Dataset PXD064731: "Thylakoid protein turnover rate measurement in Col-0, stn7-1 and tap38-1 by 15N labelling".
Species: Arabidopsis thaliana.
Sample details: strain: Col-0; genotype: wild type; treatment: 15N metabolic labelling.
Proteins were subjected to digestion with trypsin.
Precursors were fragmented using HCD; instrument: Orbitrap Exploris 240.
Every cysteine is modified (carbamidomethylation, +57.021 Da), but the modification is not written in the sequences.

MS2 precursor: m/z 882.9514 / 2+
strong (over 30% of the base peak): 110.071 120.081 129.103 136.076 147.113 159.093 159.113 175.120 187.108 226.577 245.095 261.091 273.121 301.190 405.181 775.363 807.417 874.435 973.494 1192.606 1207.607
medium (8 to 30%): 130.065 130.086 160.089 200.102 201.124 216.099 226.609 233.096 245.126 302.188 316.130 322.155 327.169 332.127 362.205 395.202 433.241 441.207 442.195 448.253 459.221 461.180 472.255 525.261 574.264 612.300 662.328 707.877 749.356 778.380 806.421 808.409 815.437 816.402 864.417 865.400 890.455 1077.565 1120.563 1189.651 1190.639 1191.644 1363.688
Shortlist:
1) SVTNGVSFVVYSYGSAK, 99%
Modified residues: none | Molecular formula: C80H121N19O26 | Calculated mass: 1763.8730 Da | Precursor error: +8.6 ppm | Intensity explained: 44% | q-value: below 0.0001 | Measured neutral mass: 1763.888 Da
Ion assignments: 120.08: F immonium; 129.10: y(1)-18; 130.09: y(1)-17; 136.08: Y immonium; 147.11: y(1); 159.11: a(2); 187.11: b(2); 201.12: y(2)-17; 216.10: internal-GSA; 273.12: internal-TNG; 362.21: y(4); 441.21: b(5)-18; 442.20: b(5)-17; 459.22: b(5); 525.26: y(5); 612.30: y(6); 775.36: y(7); 874.44: y(8); 973.49: y(9); 1120.56: y(10); 1207.61: y(11); 1363.69: y(13)